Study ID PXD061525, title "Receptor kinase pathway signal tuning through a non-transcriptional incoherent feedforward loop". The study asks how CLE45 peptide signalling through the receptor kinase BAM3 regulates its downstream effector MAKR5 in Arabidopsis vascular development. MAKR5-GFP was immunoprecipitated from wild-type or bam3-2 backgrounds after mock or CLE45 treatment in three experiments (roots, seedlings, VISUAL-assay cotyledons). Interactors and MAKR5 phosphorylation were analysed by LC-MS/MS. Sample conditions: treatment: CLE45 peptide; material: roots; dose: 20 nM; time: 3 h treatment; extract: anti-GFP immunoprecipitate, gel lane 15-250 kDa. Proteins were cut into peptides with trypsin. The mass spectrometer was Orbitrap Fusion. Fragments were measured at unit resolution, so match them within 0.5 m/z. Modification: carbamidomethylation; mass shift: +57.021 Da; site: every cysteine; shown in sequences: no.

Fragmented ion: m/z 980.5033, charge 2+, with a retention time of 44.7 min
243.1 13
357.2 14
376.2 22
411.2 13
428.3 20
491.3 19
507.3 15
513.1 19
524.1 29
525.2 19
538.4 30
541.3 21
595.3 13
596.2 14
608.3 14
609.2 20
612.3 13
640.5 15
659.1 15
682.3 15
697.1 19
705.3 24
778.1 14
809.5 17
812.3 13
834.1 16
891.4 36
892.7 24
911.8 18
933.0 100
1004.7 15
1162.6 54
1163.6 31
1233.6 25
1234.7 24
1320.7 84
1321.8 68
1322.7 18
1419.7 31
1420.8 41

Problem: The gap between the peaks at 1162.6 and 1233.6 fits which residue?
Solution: The two peaks differ by 71.0; this matches alanine (A), residue mass 71.0.

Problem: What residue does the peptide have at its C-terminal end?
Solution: Lysine [K].

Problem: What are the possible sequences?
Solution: ANQNLVSAGTLGETLDATGK
Posterior probability: 99%
Not ruled out: none

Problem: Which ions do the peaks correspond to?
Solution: 376.2 (y4), 491.3 (y5), 705.3 (y7), 891.4 (y9), 1004.7 (y10), 1162.6 (y12), 1233.6 (y13), 1320.7 (y14), 1419.7 (y15), 428.3 (b4), 541.3 (b5), 640.5 (b6), 608.3 (y13-H2O++), 411.2 (b4-NH3), 524.1 (b5-NH3), 612.3 (a6), 1163.6 (y12 isotope), 1234.7 (y13 isotope), 1321.8 (y14 isotope)

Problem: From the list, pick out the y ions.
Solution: y4, y5, y7, y9, y10, y12, y13, y14 and y15.

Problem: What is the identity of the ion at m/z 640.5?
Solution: m/z 640.5 represents b6, namely the first 6 residues (ANQNLV), charge 1+.

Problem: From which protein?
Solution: CRM-domain containing factor CFM3B, chloroplastic (CFM3B, F4JVH1), residues 579 to 598; the same sequence is also encoded elsewhere (other genes: 4).